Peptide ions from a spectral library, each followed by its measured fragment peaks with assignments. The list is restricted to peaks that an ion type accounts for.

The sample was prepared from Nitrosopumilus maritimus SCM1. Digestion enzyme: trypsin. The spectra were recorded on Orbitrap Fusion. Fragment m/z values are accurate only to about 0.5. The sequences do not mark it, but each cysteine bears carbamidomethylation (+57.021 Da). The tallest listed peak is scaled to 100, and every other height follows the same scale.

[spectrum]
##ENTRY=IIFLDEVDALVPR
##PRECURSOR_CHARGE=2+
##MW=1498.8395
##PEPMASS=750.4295
"Ion m/z","intensity (%)","Annotation"
"175.1","31","y1"
"199.2","64","a2"
"227.2","53","b2"
"272.1","50","y2"
"371.3","27","y3"
"374.3","27","b3"
"376.2","15","y7-H2O++"
"555.4","27","y5"
"670.4","35","y6"
"769.5","29","y7"
"770.5","14","y7 13C"
"830.4","14","b7"
"898.5","20","y8"
"1013.6","100","y9"
"1014.6","30","y9 13C"
"1126.7","41","y10"
"1127.5","18","y10 13C"
"1210.7","14","b11-H2O"
"1273.7","85","y11"
"1274.7","43","y11 13C"
How sure: near certain, 99%